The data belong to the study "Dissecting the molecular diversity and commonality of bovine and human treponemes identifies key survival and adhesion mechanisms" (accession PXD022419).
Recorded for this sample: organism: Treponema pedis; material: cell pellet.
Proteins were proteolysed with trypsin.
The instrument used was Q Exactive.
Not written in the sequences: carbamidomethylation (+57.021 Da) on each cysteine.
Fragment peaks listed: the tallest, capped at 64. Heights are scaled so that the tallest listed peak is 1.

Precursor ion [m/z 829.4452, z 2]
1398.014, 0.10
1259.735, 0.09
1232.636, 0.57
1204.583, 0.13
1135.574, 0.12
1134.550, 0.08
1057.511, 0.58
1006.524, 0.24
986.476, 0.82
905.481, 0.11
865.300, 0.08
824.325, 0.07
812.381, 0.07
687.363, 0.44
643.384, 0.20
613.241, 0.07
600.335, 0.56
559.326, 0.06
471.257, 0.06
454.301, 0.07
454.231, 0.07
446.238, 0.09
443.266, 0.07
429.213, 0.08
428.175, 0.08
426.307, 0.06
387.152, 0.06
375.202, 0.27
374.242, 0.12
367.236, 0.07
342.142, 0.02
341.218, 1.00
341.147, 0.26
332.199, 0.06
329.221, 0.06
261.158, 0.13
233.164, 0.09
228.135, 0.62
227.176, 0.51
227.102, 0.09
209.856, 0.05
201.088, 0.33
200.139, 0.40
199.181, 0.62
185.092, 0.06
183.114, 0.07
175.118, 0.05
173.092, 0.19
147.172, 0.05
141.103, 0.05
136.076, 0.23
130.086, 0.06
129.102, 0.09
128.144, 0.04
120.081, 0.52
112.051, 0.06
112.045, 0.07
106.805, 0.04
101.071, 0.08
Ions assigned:
b3: 341.218
y9: 986.476
a2: 199.181
internal LN: 228.135
y10: 1057.511
y5: 600.335
F immonium: 120.081
b2: 227.176
y6: 687.363
internal LN-CO: 200.139
internal NLF: 375.202
internal PEN: 341.147
internal LF: 261.158
y11: 1204.583
y3: 374.242
internal NLFA: 446.238
internal PE: 227.102
y1-H2O: 129.102
internal LF-CO: 233.164
internal SPEN: 428.175
internal PSDSPE: 613.241
b4: 454.301
internal PENI: 454.231
internal LFA: 332.199
internal PS: 185.092
y1-NH3: 130.086
internal PSDS: 387.152
a4: 426.307
Possible peptides:
* ILNLFAPSDSPENIK (almost certain, 99%)
Modified residues: none | Elemental formula: C75H120N18O24 | Monoisotopic mass: 1656.8723 Da | Bonds covered: 8 of 14 | Order not fixed by the main ion series: P7-D9, P11-E12, N13-K15